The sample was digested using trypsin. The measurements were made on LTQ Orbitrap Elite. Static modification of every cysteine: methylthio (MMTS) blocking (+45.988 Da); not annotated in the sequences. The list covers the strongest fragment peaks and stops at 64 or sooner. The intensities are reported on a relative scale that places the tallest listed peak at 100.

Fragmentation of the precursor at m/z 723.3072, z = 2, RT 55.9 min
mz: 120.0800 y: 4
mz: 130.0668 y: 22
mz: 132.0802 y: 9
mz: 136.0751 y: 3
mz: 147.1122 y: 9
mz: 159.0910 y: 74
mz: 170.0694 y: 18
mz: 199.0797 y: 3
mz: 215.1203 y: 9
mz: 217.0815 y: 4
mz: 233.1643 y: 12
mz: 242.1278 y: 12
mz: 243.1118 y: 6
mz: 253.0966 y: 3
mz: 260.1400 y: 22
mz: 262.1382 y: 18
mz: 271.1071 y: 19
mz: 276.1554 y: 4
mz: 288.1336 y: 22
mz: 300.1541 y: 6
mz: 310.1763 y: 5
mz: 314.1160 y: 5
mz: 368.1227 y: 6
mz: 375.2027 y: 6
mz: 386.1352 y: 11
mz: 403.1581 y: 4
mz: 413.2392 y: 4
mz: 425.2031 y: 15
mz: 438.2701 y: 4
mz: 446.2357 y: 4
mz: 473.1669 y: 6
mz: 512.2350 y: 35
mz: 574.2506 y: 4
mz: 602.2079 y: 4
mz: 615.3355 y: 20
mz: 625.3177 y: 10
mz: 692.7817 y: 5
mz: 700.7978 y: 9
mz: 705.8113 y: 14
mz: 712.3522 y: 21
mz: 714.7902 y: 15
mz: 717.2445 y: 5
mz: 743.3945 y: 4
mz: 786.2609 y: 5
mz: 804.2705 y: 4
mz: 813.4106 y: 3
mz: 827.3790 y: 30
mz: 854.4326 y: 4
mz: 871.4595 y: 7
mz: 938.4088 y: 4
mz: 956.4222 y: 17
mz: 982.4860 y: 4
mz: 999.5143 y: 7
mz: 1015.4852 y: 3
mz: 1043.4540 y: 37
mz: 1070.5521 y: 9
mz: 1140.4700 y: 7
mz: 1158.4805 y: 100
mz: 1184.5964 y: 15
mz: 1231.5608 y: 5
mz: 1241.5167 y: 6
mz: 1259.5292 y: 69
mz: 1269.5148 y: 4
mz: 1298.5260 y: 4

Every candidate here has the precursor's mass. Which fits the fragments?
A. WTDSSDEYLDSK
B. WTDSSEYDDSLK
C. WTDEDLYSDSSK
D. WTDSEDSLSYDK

D fits best.

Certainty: firm, 99%
Fragment assignments:
  1158.4805 y10
  159.0910 imm(W)
  1259.5292 y11
  1043.4540 y9
  512.2350 y4
  827.3790 y7
  288.1336 b2
  260.1400 a2
  712.3522 y6
  262.1382 y2
  956.4222 y8
  425.2031 y3
  714.7902 prec-NH3++
  625.3177 y5
  147.1122 y1
  1140.4700 y10-H2O
  1241.5167 y11-H2O
  938.4088 y8-H2O
  217.0815 int. TD
  403.1581 b3
  136.0751 imm(Y)